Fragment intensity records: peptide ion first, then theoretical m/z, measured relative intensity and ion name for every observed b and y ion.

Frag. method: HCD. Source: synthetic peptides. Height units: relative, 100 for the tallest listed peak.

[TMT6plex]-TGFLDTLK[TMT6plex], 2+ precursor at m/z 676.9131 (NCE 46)
peak 331.218 42 = b1
peak 376.276 82 = y1
peak 388.239 62 = b2
peak 489.360 27 = y2
peak 535.308 72 = b3
peak 590.407 47 = y3
peak 648.392 20 = b4
peak 705.434 19 = y4
peak 763.419 100 = b5
peak 818.518 8 = y5
peak 864.466 16 = b6
peak 965.587 2 = y6
peak 977.551 3 = b7
peak 1022.608 4 = y7

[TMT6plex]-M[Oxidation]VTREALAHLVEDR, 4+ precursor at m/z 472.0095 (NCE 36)
peak 175.119 49 = y1
peak 290.146 35 = y2
peak 316.174 1 = y5(2+)
peak 377.206 3 = b1
peak 384.704 12 = y6(2+)
peak 418.899 6 = b9(3+)
peak 419.188 40 = y3
peak 431.736 3 = b5(2+)
peak 436.905 5 = y11(3+)
peak 467.255 11 = b6(2+)
peak 476.274 2 = b2
peak 503.611 1 = y13(3+)
peak 512.283 1 = y9(2+)
peak 518.257 100 = y4
peak 523.797 30 = b7(2+)
peak 559.315 82 = b8(2+)
peak 627.845 18 = b9(2+)
peak 631.341 63 = y5
peak 768.400 5 = y6
peak 839.437 2 = y7
peak 933.503 2 = b6
peak 1046.587 2 = b7
peak 1117.624 6 = b8

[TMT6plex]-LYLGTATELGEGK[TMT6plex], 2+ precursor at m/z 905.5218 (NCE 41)
peak 343.254 100 = b1
peak 376.276 18 = y1
peak 433.297 42 = y2
peak 506.318 70 = b2
peak 562.340 9 = y3
peak 619.361 29 = y4
peak 676.423 17 = b4
peak 732.445 17 = y5
peak 777.471 12 = b5
peak 848.508 7 = b6
peak 861.488 7 = y6
peak 949.556 5 = b7
peak 962.536 7 = y7
peak 1033.573 4 = y8
peak 1078.598 7 = b8
peak 1134.620 2 = y9
peak 1191.642 7 = y10
peak 1304.726 2 = y11
peak 1467.789 1 = y12

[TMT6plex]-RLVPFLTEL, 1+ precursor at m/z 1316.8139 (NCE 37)
peak 362.192 5 = y3
peak 386.271 100 = b1
peak 499.355 45 = b2
peak 598.424 38 = b3
peak 719.397 22 = y6
peak 818.466 4 = y7
peak 842.545 12 = b5
peak 955.629 7 = b6
peak 1056.677 6 = b7
peak 1185.719 21 = b8

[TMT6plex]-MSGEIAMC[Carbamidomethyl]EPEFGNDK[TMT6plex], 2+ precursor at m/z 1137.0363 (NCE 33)
peak 361.211 28 = b1
peak 376.276 88 = y1
peak 448.243 18 = b2
peak 491.303 18 = y2
peak 505.264 9 = b3
peak 634.307 76 = b4
peak 662.367 33 = y4
peak 747.391 55 = b5
peak 809.435 33 = y5
peak 818.428 62 = b6
peak 938.478 10 = y6
peak 949.468 30 = b7
peak 1035.531 100 = y7
peak 1109.499 22 = b8
peak 1164.573 18 = y8
peak 1238.542 55 = b9
peak 1324.604 20 = y9
peak 1455.645 17 = y10
peak 1464.637 15 = b11
peak 1526.682 24 = y11

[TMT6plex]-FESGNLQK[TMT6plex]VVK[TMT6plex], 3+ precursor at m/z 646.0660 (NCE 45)
peak 376.276 87 = y1
peak 377.239 47 = b1
peak 466.339 6 = y4(2+)
peak 475.344 64 = y2
peak 506.281 58 = b2
peak 530.368 7 = y5(2+)
peak 574.413 51 = y3
peak 586.910 4 = y6(2+)
peak 593.313 25 = b3
peak 643.932 2 = y7(2+)
peak 650.335 30 = b4
peak 672.442 4 = y8(2+)
peak 681.893 25 = b8(2+)
peak 715.958 5 = y9(2+)
peak 731.427 9 = b9(2+)
peak 764.378 100 = b5
peak 780.480 5 = y10(2+)
peak 780.961 4 = b10(2+)
peak 877.462 41 = b6
peak 931.670 8 = y4
peak 1005.520 46 = b7
peak 1059.729 5 = y5

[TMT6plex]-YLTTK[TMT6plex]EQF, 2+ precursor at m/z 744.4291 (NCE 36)
peak 393.234 100 = b1
peak 506.318 63 = b2
peak 533.339 22 = b5(2+)
peak 597.860 55 = b6(2+)
peak 607.365 41 = b3
peak 661.890 40 = b7(2+)
peak 708.413 21 = b4
peak 780.445 29 = y4
peak 881.493 37 = y5
peak 982.541 73 = y6
peak 1095.625 61 = y7

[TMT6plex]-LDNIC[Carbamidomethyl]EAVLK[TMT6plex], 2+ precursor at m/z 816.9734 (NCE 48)
peak 343.254 32 = b1
peak 376.276 43 = y1
peak 458.281 100 = b2
peak 489.360 22 = y2
peak 572.324 58 = b3
peak 588.428 6 = y3
peak 659.465 6 = y4
peak 685.408 15 = b4
peak 788.508 2 = y5
peak 845.439 10 = b5
peak 948.539 2 = y6
peak 974.481 13 = b6
peak 1045.519 6 = b7
peak 1144.587 1 = b8

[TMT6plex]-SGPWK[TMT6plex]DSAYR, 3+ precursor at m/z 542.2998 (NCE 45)
peak 175.119 94 = y1
peak 317.202 27 = b1
peak 338.182 10 = y2
peak 374.224 53 = b2
peak 409.219 7 = y3
peak 471.276 5 = b3
peak 496.251 100 = y4
peak 507.810 9 = b5(2+)
peak 565.324 43 = b6(2+)
peak 577.811 3 = y7(2+)
peak 608.840 15 = b7(2+)
peak 611.278 15 = y5
peak 626.338 4 = y8(2+)
peak 644.359 4 = b8(2+)
peak 654.849 5 = y9(2+)
peak 657.356 14 = b4
peak 725.890 6 = b9(2+)
peak 968.536 2 = y6

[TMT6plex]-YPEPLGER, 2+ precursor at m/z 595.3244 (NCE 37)
peak 175.119 63 = y1
peak 286.164 2 = y5(2+)
peak 304.162 3 = y2
peak 361.183 6 = y3
peak 393.234 100 = b1
peak 399.211 2 = y7(2+)
peak 474.267 1 = y4
peak 490.286 5 = b2
peak 571.320 91 = y5
peak 619.329 76 = b3
peak 700.362 4 = y6
peak 716.382 3 = b4
peak 797.415 95 = y7
peak 829.466 11 = b5
peak 886.487 8 = b6
peak 1015.530 11 = b7

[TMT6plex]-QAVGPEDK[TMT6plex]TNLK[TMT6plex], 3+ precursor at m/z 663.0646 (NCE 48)
peak 358.229 100 = b1
peak 376.276 34 = y1
peak 429.266 70 = b2
peak 489.360 12 = y2
peak 528.334 21 = b3
peak 531.358 7 = y5(2+)
peak 585.356 12 = b4
peak 603.403 8 = y3
peak 701.919 1 = y8(2+)
peak 704.450 8 = y4
peak 730.430 2 = y9(2+)
peak 811.451 2 = b6
peak 926.478 6 = b7

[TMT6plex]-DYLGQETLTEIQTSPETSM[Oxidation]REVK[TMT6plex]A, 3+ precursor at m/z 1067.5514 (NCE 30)
peak 345.197 100 = b1
peak 447.313 25 = y2
peak 508.260 75 = b2
peak 583.824 25 = y8(2+)
peak 621.345 100 = b3
peak 678.366 25 = b4
peak 696.871 25 = y10(2+)
peak 806.425 50 = b5
peak 911.483 50 = y14(2+)
peak 935.467 75 = b6
peak 1026.528 25 = y16(2+)
peak 1036.515 75 = b7
peak 1149.599 50 = b8
peak 1379.689 50 = b10

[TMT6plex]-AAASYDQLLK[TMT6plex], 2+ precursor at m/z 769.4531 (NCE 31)
peak 301.207 42 = b1
peak 372.244 37 = b2
peak 376.276 72 = y1
peak 443.282 40 = b3
peak 489.360 37 = y2
peak 530.314 24 = b4
peak 602.444 14 = y3
peak 693.377 15 = b5
peak 730.502 82 = y4
peak 808.404 100 = b6
peak 845.529 19 = y5
peak 936.462 28 = b7
peak 1008.593 16 = y6
peak 1049.547 38 = b8
peak 1095.625 34 = y7
peak 1162.631 32 = b9
peak 1166.662 24 = y8
peak 1237.699 31 = y9

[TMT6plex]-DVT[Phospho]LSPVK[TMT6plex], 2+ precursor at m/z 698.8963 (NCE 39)
peak 345.197 85 = b1
peak 376.276 73 = y1
peak 444.266 27 = b2
peak 475.344 7 = y2
peak 572.397 86 = y3
peak 659.429 100 = y4
peak 772.513 22 = y5